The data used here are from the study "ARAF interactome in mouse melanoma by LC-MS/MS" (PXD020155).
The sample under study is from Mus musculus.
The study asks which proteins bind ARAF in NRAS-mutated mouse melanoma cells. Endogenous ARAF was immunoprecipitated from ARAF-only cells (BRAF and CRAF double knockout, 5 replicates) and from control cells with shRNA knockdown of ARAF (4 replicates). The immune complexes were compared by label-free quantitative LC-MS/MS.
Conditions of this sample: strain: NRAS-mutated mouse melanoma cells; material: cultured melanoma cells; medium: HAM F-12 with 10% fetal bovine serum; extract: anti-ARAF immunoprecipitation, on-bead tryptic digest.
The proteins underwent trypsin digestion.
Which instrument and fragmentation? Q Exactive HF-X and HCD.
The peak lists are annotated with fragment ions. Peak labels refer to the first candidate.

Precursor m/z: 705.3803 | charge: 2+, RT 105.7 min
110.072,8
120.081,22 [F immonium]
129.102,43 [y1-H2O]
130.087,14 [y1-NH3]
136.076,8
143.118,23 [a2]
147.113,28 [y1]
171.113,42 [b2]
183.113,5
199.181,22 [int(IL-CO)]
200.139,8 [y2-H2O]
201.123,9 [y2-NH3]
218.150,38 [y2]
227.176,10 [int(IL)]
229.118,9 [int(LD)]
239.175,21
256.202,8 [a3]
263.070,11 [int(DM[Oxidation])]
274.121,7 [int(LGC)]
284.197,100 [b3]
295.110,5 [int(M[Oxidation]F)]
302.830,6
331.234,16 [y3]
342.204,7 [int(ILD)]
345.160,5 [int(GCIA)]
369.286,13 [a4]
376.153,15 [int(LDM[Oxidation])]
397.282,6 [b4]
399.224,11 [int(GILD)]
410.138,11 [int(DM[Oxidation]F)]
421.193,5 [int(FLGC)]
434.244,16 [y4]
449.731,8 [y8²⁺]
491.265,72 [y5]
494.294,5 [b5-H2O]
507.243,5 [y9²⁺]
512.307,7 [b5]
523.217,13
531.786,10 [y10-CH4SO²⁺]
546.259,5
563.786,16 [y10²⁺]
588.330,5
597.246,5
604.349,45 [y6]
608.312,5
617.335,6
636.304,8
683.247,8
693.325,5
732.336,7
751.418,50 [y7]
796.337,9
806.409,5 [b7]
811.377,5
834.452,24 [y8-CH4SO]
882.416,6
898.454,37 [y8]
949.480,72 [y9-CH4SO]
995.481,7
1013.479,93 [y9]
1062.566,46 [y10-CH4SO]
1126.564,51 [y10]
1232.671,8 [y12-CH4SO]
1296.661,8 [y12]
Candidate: LGILDM[Oxidation]FLGCIAK (very high, 99%)
Elemental formula: C64H108N14O17S2
Theoretical neutral mass: 1408.7458 Da
Mass error: +0.2 ppm
Explained intensity: 88%
Bonds covered: 12 of 12
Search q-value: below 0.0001
Taxon: Mus musculus
Precursor neutral mass: 1408.746 Da
Order taken from the database: none